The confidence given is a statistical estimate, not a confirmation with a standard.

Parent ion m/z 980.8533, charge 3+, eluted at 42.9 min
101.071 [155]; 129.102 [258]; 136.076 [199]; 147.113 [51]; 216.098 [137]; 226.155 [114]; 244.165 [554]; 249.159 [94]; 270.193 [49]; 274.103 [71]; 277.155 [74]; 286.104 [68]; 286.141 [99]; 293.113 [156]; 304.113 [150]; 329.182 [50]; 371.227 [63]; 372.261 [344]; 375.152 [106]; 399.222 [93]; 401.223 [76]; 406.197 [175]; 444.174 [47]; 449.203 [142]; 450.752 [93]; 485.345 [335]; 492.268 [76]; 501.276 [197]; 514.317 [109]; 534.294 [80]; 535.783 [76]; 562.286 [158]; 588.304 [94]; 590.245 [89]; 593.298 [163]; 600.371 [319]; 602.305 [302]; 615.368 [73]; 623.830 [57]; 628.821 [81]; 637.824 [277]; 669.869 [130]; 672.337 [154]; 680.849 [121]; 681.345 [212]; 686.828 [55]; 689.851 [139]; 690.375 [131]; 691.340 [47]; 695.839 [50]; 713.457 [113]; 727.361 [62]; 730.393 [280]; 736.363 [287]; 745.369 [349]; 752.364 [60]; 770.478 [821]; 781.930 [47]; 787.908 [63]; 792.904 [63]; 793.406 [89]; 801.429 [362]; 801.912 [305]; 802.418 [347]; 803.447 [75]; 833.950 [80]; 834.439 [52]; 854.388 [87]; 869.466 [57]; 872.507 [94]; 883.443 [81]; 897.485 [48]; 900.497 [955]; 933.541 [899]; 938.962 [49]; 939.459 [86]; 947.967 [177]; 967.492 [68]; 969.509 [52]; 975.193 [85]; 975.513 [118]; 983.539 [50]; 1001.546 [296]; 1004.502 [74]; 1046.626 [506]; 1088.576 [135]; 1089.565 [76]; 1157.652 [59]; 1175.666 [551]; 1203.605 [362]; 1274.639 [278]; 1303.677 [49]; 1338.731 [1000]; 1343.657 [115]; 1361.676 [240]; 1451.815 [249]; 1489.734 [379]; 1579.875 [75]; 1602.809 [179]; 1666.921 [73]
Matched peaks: 101.071 [imm. Q] | 129.102 [y1-H2O+] | 136.076 [imm. Y] | 147.113 [y1+] | 216.098 [int(SQ)] | 226.155 [y2-H2O+] | 244.165 [y2+] | 249.159 [int(IY-CO)] | 270.193 [b2+] | 274.103 [int(SDA)] | 277.155 [int(IY)] | 286.104 [int(TSD-H2O)] | 286.141 [int(DAV)] | 293.113 [int(YE)] | 304.113 [int(TSD)] | 329.182 [int(SQI)] | 372.261 [y3+] | 375.152 [int(TSDA)] | 399.222 [int(GIDI)] | 406.197 [int(IYE)] | 449.203 [int(YGID)] | 450.752 [b8++] | 485.345 [y4+] | 492.268 [b9-H2O++] | 501.276 [b9++] | 514.317 [b4+] | 535.783 [b10-H2O++] | 593.298 [b11-H2O++] | 600.371 [y5+] | 602.305 [b11++] | 615.368 [b5+] | 628.821 [b12-H2O++] | 637.824 [b12++] | 669.869 [y11++] | 672.337 [b13-H2O++] | 681.345 [b13++] | 713.457 [y6+] | 730.393 [b6+] | 736.363 [b14-H2O++] | 745.369 [b14++] | 770.478 [y7+] | 781.930 [y13-NH3++] | 792.904 [b15-H2O++] | 793.406 [b15-NH3++] | 801.429 [b7+] | 801.912 [b15++] | 802.418 [b15++ isotope] | 833.950 [y14++] | 872.507 [a8+] | 883.443 [b16++] | 900.497 [b8+] | 933.541 [y8+] | 938.962 [b17-H2O++] | 939.459 [b17-NH3++] | 947.967 [b17++] | 983.539 [b9-H2O+] | 1001.546 [b9+] | 1004.502 [b18++] | 1046.626 [y9+] | 1088.576 [b10+] | 1157.652 [y10-H2O+] | 1175.666 [y10+] | 1203.605 [b11+] | 1274.639 [b12+] | 1338.731 [y11+] | 1343.657 [b13-H2O+] | 1361.676 [b13+] | 1451.815 [y12+] | 1489.734 [b14+] | 1579.875 [y13+] | 1602.809 [b15+]
Ranking:
* LRMLTDAVTSDASQIYELYGIDIKPK [99%]
Mods: none
Error: +2.3 ppm
Share of listed intensity explained: 88%
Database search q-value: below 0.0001
Protein: Transcriptional regulator, MarR family with acetyltransferase activity (Amuc_0834, B2UQD2)
Species: Akkermansia muciniphila
Observed mass: 2939.538 Da

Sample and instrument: Species: Akkermansia muciniphila ATCC BAA-835. The sample: strain: MucT (ATCC BAA-835); material: cells; medium: basal medium; treatment: vehicle control; time: 21 h. Digestion: trypsin. MS2 spectra: HCD, acquired on Orbitrap Exploris 480.